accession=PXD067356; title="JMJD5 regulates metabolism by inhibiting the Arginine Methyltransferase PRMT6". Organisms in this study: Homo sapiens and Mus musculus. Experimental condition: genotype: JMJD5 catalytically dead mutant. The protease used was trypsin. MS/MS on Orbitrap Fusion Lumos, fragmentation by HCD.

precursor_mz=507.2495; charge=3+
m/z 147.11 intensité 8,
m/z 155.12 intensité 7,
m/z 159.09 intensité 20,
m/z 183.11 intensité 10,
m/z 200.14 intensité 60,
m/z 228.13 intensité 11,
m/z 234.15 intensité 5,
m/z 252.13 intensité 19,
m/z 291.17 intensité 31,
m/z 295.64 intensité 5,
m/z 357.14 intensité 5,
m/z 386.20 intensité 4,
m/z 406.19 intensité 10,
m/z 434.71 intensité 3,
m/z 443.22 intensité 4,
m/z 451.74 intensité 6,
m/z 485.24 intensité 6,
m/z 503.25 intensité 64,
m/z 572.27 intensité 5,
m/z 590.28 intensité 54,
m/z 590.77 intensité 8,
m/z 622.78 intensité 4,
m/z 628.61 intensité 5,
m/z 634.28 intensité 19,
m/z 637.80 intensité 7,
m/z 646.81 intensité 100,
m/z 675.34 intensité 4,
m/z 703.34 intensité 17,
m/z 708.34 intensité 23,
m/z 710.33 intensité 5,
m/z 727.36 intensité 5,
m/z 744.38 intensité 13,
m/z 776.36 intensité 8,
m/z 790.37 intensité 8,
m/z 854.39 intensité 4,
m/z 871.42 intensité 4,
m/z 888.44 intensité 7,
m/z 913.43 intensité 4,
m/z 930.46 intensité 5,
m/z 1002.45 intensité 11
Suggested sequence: NLLRC(cam)SWSPDGSK - 99%
Mods: carbamidomethylation on C5 | Theoretical neutral mass: 1518.7249 Da | Intensity explained: 77% | Backbone bonds with an ion: 9 of 12 | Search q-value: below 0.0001 | Precursor neutral mass: 1518.727 Da
Assignments: y1+ 147.11; W immonium 159.09; a2+ 200.14; b2+ 228.13; y2+ 234.15; y5++ 252.13; y3+ 291.17; y6++ 295.64; int(SPDG) 357.14; y4+ 406.19; y5-H2O+ 485.24; y5+ 503.25; y6-H2O+ 572.27; y6+ 590.28; y11-H2O++ 637.80; y11++ 646.81; y12++ 703.34; b6-NH3+ 727.36; b6+ 744.38; y7+ 776.36; b7-NH3+ 913.43; b7+ 930.46